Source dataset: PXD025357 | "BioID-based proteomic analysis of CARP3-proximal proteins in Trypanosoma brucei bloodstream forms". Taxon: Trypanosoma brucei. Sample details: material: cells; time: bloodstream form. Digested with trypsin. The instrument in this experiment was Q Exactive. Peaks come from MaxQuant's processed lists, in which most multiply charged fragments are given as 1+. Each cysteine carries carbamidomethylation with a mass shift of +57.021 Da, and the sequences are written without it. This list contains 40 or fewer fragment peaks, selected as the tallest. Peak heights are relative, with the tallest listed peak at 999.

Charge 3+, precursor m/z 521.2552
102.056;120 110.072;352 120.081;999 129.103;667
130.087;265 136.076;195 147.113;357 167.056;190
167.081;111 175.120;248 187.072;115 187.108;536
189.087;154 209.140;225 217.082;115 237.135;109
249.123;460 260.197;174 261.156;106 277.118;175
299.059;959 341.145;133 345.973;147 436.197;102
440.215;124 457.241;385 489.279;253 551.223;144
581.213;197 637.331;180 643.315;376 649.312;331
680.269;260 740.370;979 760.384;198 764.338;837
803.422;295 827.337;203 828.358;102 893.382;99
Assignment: KNDVPTM[+15.9949]NQEELK
Probability: 90%
Modified residues: oxidation on M7
Elemental formula: C64H108N18O25S
Calculated monoisotopic mass: 1560.7454 Da
Intensity explained: 22%
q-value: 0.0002
Source protein: Ribosomal protein (Tb10.05.0220, Q383V8)
Position in protein: 76-88
Precursor neutral mass: 1560.744 Da
Order not fixed by the main ion series: K1-V4, P5-M7, N8-E11
Peaks accounted for:
* 102.056 = E immonium
* 129.103 = y_1-H2O
* 130.087 = y_1-NH3
* 147.113 = y_1
* 260.197 = y_2
* 341.145 = b_3-NH3
* 440.215 = b_4-NH3
* 457.241 = b_4
* 637.331 = b_6-H2O
* 760.384 = y_6